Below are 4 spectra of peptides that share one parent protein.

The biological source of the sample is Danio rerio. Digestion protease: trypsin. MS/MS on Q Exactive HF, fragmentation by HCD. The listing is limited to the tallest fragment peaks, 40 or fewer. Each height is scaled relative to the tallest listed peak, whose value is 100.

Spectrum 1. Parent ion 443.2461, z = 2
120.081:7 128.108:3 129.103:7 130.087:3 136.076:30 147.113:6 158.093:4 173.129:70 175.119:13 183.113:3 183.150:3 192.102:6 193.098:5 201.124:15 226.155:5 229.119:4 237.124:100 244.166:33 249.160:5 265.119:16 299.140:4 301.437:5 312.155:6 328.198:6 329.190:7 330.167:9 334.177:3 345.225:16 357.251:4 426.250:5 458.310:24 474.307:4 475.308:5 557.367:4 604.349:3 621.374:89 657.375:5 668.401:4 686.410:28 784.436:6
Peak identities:
m/z 175.119: y1
m/z 345.225: y3
m/z 458.310: y4
m/z 621.374: y5
m/z 784.436: y6
m/z 265.119: b2
m/z 158.093: y1-NH3
m/z 328.198: y3-NH3
m/z 604.349: y5-NH3
m/z 237.124: a2
m/z 334.177: internal YIG
m/z 136.076: Y immonium
Likeliest peptide: TYYIGIR (confidence 99%)
Probably co-isolated: TVESLLPK (2+), giving y1 147.113, b2 201.124, y2 244.166, b3 330.167, y3 357.251, y5 557.367, y6 686.410

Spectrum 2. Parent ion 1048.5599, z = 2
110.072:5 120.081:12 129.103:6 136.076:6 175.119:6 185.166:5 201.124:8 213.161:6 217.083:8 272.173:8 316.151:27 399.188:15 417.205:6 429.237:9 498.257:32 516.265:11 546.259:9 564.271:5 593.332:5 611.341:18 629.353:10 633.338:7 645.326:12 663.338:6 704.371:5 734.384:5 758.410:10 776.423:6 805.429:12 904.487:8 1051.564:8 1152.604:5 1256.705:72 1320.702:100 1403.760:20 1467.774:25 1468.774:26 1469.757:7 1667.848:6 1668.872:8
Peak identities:
m/z 175.119: y1
m/z 272.173: y2
m/z 633.338: y5
m/z 704.371: y6
m/z 805.429: y7
m/z 904.487: y8
m/z 1051.564: y9
m/z 1152.604: y10
m/z 1320.702: y12
m/z 1467.774: y13
m/z 734.384: y13²⁺
m/z 217.083: b2
m/z 316.151: b3
m/z 429.237: b4
m/z 516.265: b5
m/z 629.353: b6
m/z 776.423: b7
m/z 1256.705: y12-CH4SO
m/z 498.257: b5-H2O
m/z 611.341: b6-H2O
m/z 758.410: b7-H2O
m/z 185.166: internal VL-CO
m/z 201.124: internal LS
m/z 213.161: internal VL
m/z 120.081: F immonium
m/z 1468.774: y13 M+1
Likeliest peptide: TDVLSLFPATFVTATM[Oxidation]IPR (confidence 99%)

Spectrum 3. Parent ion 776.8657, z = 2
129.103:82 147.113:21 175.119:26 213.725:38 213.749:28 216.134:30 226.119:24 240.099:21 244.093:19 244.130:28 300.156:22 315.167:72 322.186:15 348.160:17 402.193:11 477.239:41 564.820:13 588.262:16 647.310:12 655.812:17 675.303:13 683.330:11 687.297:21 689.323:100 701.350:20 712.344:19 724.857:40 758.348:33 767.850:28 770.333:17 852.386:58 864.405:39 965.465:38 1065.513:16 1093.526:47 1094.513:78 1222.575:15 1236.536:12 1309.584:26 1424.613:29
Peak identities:
m/z 175.119: y1
m/z 477.239: y5
m/z 689.323: y7
m/z 852.386: y8
m/z 965.465: y9
m/z 1093.526: y11
m/z 1222.575: y12
m/z 1309.584: y13
m/z 1424.613: y14
m/z 244.130: b2
m/z 588.262: b6
m/z 701.350: b7
m/z 864.405: b8
m/z 226.119: b2-H2O
m/z 683.330: b7-H2O
m/z 216.134: a2
m/z 767.850: p-H2O²⁺
Likeliest peptide: KDSEGALYPDGTSGR (confidence 99%)

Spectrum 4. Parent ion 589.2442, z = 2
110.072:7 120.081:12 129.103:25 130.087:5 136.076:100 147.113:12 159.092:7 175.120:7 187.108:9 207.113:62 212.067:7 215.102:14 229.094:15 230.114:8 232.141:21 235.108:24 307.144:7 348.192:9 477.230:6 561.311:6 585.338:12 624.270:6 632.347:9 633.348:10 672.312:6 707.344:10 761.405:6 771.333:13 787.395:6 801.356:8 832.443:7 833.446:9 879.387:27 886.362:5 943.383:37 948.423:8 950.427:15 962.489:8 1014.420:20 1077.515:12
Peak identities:
m/z 147.113: y1
m/z 477.230: y4
m/z 624.270: y5
m/z 771.333: y6
m/z 886.362: y7
m/z 943.383: y8
m/z 1014.420: y9
m/z 235.108: b2
m/z 129.103: y1-H2O
m/z 130.087: y1-NH3
m/z 879.387: y8-CH4SO
m/z 950.427: y9-CH4SO
m/z 207.113: a2
m/z 120.081: F immonium
m/z 136.076: Y immonium
Likeliest peptide: YAGDFM[Oxidation]ESNK (confidence 99%)

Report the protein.
ferroxidase (hephl1a, X1WD76).

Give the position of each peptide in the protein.
TYYIGIR (24-30), KDSEGALYPDGTSGR (131-145), TDVLSLFPATFVTATMIPR (319-337), YAGDFMESNK (948-957).

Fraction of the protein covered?
Coverage 5% (51/1094 residues).